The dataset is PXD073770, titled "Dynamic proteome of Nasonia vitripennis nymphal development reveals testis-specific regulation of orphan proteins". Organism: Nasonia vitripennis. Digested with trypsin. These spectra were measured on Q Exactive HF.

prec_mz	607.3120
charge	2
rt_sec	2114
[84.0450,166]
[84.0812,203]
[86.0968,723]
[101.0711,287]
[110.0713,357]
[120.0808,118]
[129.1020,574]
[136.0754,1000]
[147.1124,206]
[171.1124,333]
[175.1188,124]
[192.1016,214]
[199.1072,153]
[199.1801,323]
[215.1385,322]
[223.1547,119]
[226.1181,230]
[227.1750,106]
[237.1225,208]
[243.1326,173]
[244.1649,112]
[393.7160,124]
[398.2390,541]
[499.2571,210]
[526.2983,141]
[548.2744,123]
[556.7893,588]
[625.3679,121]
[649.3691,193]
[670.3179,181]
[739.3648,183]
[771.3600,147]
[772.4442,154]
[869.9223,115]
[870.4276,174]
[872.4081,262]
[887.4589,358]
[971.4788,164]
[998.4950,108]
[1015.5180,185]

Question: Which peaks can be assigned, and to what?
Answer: 84.0450 = imm Q-NH3, 84.0812 = imm K-NH3, 101.0711 = imm Q, 120.0808 = imm F, 129.1020 = y1-H2O, 147.1124 = y1, 171.1124 = a2, 199.1072 = b2, 244.1649 = y2, 398.2390 = y4, 499.2571 = y9-H2O^2, 526.2983 = y5, 548.2744 = y10-NH3^2, 556.7893 = y10^2, 625.3679 = y6, 670.3179 = b6-H2O, 870.4276 = y8-NH3, 887.4589 = y8, 998.4950 = y9-NH3, 1015.5180 = y9

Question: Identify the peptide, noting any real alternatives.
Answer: TPQDFVQPGPK
Certainty: firm, 99%